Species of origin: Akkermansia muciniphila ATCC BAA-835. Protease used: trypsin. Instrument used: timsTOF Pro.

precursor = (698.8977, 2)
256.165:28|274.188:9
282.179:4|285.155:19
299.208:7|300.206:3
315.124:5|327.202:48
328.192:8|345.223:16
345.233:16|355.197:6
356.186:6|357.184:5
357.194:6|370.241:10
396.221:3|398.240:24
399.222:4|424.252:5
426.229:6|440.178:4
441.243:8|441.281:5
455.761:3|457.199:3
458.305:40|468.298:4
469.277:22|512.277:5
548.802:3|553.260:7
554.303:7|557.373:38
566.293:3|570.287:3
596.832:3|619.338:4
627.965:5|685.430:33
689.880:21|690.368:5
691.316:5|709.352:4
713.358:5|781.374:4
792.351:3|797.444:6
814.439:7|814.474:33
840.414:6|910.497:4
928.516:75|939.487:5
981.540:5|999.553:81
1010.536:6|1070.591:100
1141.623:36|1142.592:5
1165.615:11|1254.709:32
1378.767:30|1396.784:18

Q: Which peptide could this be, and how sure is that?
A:
1) AALAAANEQVLAVR (prob. 99%)

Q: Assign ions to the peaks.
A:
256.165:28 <b3>|274.188:9 <y2>
282.179:4 <unassigned>|285.155:19 <unassigned>
299.208:7 <a4>|300.206:3 <unassigned>
315.124:5 <unassigned>|327.202:48 <b4>
328.192:8 <y3-NH3>|345.223:16 <y3>
345.233:16 <unassigned>|355.197:6 <unassigned>
356.186:6 <unassigned>|357.184:5 <unassigned>
357.194:6 <unassigned>|370.241:10 <a5>
396.221:3 <unassigned>|398.240:24 <b5>
399.222:4 <y7-NH3++>|424.252:5 <unassigned>
426.229:6 <unassigned>|440.178:4 <unassigned>
441.243:8 <unassigned>|441.281:5 <y4-NH3>
455.761:3 <y8-H2O++>|457.199:3 <unassigned>
458.305:40 <y4>|468.298:4 <unassigned>
469.277:22 <b6>|512.277:5 <unassigned>
548.802:3 <unassigned>|553.260:7 <unassigned>
554.303:7 <unassigned>|557.373:38 <y5>
566.293:3 <b7-NH3>|570.287:3 <unassigned>
596.832:3 <unassigned>|619.338:4 <y12-NH3++>
627.965:5 <unassigned>|685.430:33 <y6>
689.880:21 <precursor-H2O++>|690.368:5 <unassigned>
691.316:5 <unassigned>|709.352:4 <unassigned>
713.358:5 <unassigned>|781.374:4 <unassigned>
792.351:3 <unassigned>|797.444:6 <y7-NH3>
814.439:7 <unassigned>|814.474:33 <y7>
840.414:6 <b9>|910.497:4 <y8-H2O>
928.516:75 <y8>|939.487:5 <b10>
981.540:5 <y9-H2O>|999.553:81 <y9>
1010.536:6 <unassigned>|1070.591:100 <y10>
1141.623:36 <y11>|1142.592:5 <unassigned>
1165.615:11 <unassigned>|1254.709:32 <y12>
1378.767:30 <unassigned>|1396.784:18 <precursor>

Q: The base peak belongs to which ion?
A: Peak at m/z 1070.591, assigned y10: the last 10 residues (AANEQVLAVR), charge 1+.

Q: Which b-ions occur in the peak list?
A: b3, b4, b5, b6, b9 and b10.